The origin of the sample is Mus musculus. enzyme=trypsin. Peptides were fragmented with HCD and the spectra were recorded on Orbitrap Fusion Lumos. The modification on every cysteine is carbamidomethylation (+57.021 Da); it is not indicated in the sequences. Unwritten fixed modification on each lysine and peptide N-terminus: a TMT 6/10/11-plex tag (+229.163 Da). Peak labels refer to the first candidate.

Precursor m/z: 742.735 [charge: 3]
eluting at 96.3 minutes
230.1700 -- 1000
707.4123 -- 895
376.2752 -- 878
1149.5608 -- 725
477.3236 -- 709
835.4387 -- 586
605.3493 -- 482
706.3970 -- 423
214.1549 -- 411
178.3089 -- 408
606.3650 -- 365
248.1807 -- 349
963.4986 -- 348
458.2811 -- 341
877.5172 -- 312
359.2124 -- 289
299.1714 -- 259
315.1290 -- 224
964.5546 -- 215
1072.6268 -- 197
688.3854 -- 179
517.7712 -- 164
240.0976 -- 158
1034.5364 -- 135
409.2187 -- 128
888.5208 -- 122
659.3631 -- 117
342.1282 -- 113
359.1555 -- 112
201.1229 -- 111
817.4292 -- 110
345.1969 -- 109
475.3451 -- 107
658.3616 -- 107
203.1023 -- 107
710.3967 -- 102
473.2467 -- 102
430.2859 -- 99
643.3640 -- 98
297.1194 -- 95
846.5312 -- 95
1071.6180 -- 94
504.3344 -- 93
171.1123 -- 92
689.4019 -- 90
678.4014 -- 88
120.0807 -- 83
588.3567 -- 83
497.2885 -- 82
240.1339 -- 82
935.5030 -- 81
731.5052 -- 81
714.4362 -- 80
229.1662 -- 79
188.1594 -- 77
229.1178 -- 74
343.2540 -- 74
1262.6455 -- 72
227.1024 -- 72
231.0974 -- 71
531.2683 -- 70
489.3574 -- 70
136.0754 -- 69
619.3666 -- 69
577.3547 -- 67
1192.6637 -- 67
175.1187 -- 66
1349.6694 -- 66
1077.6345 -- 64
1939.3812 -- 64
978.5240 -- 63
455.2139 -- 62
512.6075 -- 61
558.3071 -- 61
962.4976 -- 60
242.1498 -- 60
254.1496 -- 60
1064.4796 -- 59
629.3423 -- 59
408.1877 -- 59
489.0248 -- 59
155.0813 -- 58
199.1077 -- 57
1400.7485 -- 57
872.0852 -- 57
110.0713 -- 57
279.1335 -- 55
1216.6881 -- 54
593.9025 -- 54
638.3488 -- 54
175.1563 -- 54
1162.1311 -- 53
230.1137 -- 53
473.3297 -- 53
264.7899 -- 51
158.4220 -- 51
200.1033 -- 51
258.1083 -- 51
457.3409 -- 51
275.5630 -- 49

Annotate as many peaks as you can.
230.1700,tag ion
707.4123,y4
376.2752,y1
1149.5608,b8
477.3236,y2
835.4387,b5
605.3493,b3
706.3970,b4
606.3650,y3
963.4986,b6
458.2811,b2
877.5172,y6
359.2124,b1
315.1290,int(QAD)
964.5546,y7
688.3854,b4-H2O
240.0976,int(EQ-H2O)
1034.5364,b7
359.1555,int(TEQ)
201.1229,int(LS)
817.4292,b5-H2O
203.1023,int(TE-CO)
430.2859,a2
171.1123,int(GI)
689.4019,y4-H2O
678.4014,a4
120.0807,immonium F
588.3567,y3-H2O
935.5030,a6
229.1178,int(DL)
1262.6455,b9
231.0974,int(TE)
577.3547,a3
1192.6637,y9
1349.6694,b10
1077.6345,y8
230.1137,int(EQ-CO)
200.1033,int(QA)
258.1083,int(EQ)

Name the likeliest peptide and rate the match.
EVFTEQADLSGITETK [secure, 99%]

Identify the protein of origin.
Serine protease inhibitor A3K (Serpina3k, P07759), residues 335 to 350.

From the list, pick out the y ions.
y1, y2, y3, y4, y6, y7, y8 and y9.

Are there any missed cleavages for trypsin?
It has none.

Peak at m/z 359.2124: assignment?
The identity of the m/z 359.2124 peak is b1: the first residue (E), charge 1+.